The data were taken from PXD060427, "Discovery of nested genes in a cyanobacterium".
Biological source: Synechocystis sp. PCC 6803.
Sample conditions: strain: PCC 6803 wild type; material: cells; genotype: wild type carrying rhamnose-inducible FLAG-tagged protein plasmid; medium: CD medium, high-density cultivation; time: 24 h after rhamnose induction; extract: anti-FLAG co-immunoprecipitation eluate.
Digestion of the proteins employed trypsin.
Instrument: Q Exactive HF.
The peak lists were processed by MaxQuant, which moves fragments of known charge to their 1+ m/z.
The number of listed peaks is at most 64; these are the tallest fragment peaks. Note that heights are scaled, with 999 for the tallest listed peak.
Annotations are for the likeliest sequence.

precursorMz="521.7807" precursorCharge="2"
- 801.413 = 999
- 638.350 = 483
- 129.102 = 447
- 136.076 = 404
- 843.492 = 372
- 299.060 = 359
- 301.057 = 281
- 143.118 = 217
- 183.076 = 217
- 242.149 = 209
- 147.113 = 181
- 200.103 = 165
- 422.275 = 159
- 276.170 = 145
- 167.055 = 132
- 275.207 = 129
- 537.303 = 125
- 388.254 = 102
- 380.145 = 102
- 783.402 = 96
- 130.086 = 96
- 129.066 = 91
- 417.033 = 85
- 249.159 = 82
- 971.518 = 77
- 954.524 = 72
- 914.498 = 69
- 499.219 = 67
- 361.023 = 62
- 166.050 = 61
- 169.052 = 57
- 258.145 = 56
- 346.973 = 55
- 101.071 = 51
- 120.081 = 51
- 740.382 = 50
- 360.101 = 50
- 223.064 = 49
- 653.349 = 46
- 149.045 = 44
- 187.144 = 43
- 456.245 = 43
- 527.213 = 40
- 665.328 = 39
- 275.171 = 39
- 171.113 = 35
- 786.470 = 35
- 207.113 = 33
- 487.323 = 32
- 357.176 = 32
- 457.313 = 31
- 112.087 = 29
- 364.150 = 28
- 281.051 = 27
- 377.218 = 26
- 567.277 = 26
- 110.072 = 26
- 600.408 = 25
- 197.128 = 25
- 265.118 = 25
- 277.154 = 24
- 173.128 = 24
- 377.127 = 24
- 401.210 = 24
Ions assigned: 101.07 a2; 120.08 immonium F; 129.07 b2; 129.10 y1-H2O; 130.09 y1-NH3; 136.08 immonium Y; 143.12 internal-GI-CO; 147.11 y1; 171.11 internal-GI; 242.15 b3; 249.16 internal-IY-CO; 265.12 internal-YT; 275.21 y2; 276.17 internal-FK; 277.15 internal-IY; 364.15 internal-TDF; 380.15 internal-YTD; 401.21 y6²⁺; 422.28 y3; 527.21 internal-YTDF; 537.30 y4; 638.35 y5; 783.40 y6-H2O; 801.41 y6; 914.50 y7; 971.52 y8
First choice: AGIYTDFKK
Certainty: firm, 99%
Chemical formula: C49H75N11O14; Precursor mass error: -2.5 ppm; Bonds covered: 8 of 8; Source protein: Small ribosomal subunit protein bS21 (rpsU, P48949); Residues: 26-34; Taxon: Synechocystis sp.